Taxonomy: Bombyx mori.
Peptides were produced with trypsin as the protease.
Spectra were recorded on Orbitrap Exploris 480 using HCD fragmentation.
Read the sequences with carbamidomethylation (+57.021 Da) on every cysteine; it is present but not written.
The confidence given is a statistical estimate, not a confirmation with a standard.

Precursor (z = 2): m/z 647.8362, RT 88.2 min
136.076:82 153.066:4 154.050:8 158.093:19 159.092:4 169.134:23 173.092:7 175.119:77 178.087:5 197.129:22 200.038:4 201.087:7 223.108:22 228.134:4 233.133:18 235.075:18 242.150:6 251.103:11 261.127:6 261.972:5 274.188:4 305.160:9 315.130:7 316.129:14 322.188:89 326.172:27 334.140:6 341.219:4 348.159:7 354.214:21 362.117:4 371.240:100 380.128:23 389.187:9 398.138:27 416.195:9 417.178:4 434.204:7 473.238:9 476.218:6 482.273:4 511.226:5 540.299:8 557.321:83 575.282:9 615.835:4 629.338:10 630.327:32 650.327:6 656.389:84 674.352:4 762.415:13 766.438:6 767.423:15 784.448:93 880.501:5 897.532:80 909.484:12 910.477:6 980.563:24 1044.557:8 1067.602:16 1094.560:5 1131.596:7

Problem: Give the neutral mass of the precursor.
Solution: Take the m/z, subtract 1.00728, multiply what remains by 2, and you get 1293.658 Da.

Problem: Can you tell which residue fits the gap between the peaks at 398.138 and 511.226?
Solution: A residue mass of 113.084, that of leucine or isoleucine (L/I), matches the observed gap of 113.088.

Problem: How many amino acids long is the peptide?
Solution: The peptide is 10 residues long.

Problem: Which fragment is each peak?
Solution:
m/z 175.119: y1
m/z 274.188: y2
m/z 371.240: y3
m/z 557.321: y4
m/z 656.389: y5
m/z 784.448: y6
m/z 897.532: y7
m/z 1044.557: y8
m/z 1131.596: y9
m/z 251.103: b2
m/z 398.138: b3
m/z 511.226: b4
m/z 158.093: y1-NH3
m/z 354.214: y3-NH3
m/z 540.299: y4-NH3
m/z 767.423: y6-NH3
m/z 880.501: y7-NH3
m/z 980.563: y8-CH4SO
m/z 1067.602: y9-CH4SO
m/z 334.140: b3-CH4SO
m/z 380.128: b3-H2O
m/z 575.282: b5-CH4SO
m/z 674.352: b6-CH4SO
m/z 223.108: a2
m/z 615.835: prec-CH4SO++
m/z 169.134: int PV-CO
m/z 197.129: int PV
m/z 228.134: int QV
m/z 233.133: int M(ox)L-CO
m/z 235.075: int SM(ox)
m/z 242.150: int LQ
m/z 261.127: int M(ox)L
m/z 341.219: int LQV
m/z 348.159: int SM(ox)L
m/z 389.187: int M(ox)LQ
m/z 476.218: int SM(ox)LQ
m/z 482.273: int VWPV
m/z 136.076: Y immonium
m/z 159.092: W immonium

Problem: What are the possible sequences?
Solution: YSM(ox)LQVWPVR
Posterior probability: 0.99
Other contenders: nothing close